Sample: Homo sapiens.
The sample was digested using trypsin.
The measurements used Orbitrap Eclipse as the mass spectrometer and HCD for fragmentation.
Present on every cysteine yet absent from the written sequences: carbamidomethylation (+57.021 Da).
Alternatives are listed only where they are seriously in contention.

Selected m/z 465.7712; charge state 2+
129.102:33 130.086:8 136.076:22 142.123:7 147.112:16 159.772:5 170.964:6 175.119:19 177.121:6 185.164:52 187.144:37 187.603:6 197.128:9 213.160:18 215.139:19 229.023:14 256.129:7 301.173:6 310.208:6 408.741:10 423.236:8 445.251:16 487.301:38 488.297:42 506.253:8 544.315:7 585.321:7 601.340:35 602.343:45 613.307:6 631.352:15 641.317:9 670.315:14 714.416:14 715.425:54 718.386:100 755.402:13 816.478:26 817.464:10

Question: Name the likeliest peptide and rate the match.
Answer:
- LVSSVAAQR, 99%

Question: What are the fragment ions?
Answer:
- 175.119: y1
- 445.251: y4
- 544.315: y5
- 631.352: y6
- 718.386: y7
- 213.160: b2
- 185.164: a2

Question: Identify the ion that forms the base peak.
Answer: m/z 718.386 is y7: the last 7 residues (SSVAAQR), charge 1+.

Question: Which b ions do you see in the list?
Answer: b2.

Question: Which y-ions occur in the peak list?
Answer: y1, y4, y5, y6 and y7.